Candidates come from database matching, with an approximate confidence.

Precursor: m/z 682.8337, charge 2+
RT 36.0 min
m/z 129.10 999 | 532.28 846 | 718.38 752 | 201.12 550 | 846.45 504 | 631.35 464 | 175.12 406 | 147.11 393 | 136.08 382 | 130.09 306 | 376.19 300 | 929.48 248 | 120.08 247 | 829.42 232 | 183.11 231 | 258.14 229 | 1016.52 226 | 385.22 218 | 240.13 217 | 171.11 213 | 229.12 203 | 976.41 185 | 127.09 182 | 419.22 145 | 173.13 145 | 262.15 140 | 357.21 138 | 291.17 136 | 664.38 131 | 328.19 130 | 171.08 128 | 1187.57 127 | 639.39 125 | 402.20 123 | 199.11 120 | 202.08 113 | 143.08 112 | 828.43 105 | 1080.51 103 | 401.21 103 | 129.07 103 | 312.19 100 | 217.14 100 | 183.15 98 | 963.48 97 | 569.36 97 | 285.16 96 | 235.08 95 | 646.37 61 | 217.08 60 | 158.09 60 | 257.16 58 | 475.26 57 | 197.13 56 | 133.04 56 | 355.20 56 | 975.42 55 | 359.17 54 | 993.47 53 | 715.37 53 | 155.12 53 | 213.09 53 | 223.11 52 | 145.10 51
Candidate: IGNSM(ox)QSVGVNSR
Probability correct: 0.99
Other possibilities: none
Modified residues: oxidation on M5
Calculated monoisotopic mass: 1363.6514 Da
Precursor mass error: +1.1 ppm
Matched intensity: 39%
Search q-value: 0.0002
Precursor neutral mass: 1363.653 Da
Explained peaks: y1 (175.12); y2 (262.15); y3 (376.19); y4 (475.26); y5 (532.28); y6 (631.35); y7 (718.38); y8 (846.45); y9 (993.47); y10 (1080.51); b2 (171.11); b3 (285.16); y1-NH3 (158.09); y3-NH3 (359.17); y8-H2O (828.43); y8-NH3 (829.42); y9-CH4SO (929.48); y12-CH4SO (1187.57); a3 (257.16)

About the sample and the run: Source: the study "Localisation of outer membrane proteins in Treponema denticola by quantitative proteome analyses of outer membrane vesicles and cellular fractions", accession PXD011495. Origin (species): Treponema denticola ATCC 35405. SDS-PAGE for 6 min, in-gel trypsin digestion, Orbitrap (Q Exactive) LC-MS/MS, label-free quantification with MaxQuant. The sample: strain: ATCC 35405. Cleavage enzyme: trypsin. Instrument: Q Exactive.